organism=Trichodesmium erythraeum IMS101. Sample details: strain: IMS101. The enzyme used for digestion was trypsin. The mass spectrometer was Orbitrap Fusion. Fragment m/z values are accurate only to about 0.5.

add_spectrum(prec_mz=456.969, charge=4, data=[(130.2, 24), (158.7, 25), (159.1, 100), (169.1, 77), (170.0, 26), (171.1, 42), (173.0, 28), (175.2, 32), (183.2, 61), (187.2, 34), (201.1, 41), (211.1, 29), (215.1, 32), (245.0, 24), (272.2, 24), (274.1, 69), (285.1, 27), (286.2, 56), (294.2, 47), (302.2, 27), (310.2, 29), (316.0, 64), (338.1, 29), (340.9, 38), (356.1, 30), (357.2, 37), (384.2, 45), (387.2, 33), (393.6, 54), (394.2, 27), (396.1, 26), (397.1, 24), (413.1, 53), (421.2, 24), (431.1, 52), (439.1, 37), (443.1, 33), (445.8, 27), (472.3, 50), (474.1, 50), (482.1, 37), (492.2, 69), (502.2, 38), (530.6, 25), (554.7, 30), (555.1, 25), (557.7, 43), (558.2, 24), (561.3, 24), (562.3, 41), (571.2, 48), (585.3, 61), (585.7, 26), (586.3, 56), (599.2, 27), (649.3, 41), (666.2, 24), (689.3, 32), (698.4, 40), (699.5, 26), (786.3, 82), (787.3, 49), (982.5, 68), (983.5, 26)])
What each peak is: y2 +FK (294.2), y3 +H (431.1), y4 +M (562.3), y5 +S (649.3), y6 +H (786.3), y6++ (394.2), y7++ +V (443.1), y8 +P (982.5), y8++ (492.2), y9++ +M (557.7), b2 +AE (201.1), b3 +D (316.0), b3++ (158.7), b4 +W (502.2), b5 +P (599.2), a2 (173.0), b7-H2O++ or y3-H2O (413.1), Imm-W (159.1), y6 iso1 (787.3), y8 iso1 (983.5)
Best hit: AEDWPIMPVHSMHFK
Estimated probability: 0.99
PTMs: none | Formula: C84H121N21O21S2 | Theoretical neutral mass: 1823.8487 Da | Intensity explained: 37% | Backbone bonds with an ion: 12 of 14 | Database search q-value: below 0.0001 | Source protein: Amine oxidase (Tery_1383, Q115Y4) | Location: 627-641 | Taxon: Trichodesmium erythraeum | Precursor neutral mass: 1823.847 Da | Residues whose order the peaks leave open: A1-E2, F14-K15